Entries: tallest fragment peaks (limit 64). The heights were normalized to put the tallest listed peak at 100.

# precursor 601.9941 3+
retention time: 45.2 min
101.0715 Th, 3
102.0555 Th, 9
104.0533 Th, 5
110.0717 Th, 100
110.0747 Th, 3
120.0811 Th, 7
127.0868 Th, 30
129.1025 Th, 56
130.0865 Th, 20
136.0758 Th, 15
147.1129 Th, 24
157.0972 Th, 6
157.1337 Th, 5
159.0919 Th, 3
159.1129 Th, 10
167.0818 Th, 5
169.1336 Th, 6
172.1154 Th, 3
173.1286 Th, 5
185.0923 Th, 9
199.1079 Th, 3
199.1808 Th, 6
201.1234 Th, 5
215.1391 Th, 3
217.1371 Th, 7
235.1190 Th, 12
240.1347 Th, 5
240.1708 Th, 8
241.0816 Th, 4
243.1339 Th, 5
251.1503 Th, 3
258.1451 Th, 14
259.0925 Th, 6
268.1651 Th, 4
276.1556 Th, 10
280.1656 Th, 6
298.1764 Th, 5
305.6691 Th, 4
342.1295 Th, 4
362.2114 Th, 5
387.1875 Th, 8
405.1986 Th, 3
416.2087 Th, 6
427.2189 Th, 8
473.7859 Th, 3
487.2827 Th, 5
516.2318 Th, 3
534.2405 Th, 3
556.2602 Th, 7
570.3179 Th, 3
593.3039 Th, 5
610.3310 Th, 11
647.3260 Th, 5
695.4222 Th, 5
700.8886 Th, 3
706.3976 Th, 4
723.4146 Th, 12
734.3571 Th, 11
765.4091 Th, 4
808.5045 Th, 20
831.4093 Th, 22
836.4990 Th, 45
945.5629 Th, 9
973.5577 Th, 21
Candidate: [+57.0215]-PLARDLLHPSLEEEK
Confidence: moderate, 75%
Other possibilities: none of these, very weak, 25%
Neutral mass: 1802.960 Da
Assigned peaks:
110.0717  H immonium
129.1025  y1-18
836.4990  b7
127.0868  a1
147.1129  y1
831.4093  y7
973.5577  b8
808.5045  a7
130.0865  y1-17
258.1451  y2-18
723.4146  b6
235.1190  int HP
610.3310  b5
734.3571  y6
276.1556  y2
102.0555  E immonium
185.0923  int PS
945.5629  a8
387.1875  y3-18
427.2189  int PSLE
240.1708  a2
556.2602  int PSLEE
157.0972  int PS-28
280.1656  int PSL-18
259.0925  int EE
416.2087  y7^2
201.1234  int SL
167.0818  int PS-18
243.1339  int LE
695.4222  a6
593.3039  b5-17
362.2114  b6^2
487.2827  b8^2
647.3260  y5
298.1764  int PSL
173.1286  int SL-28
305.6691  b5^2
268.1651  b2
241.0816  int EE-18
251.1503  int LH
405.1986  y3
215.1391  int LE-28
534.2405  y4
516.2318  y4-18
570.3179  b10-18^2

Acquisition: Sample origin: Mus musculus. Sample details: fraction: SAX fraction pH 3. Digested with trypsin. Peptides were fragmented with HCD.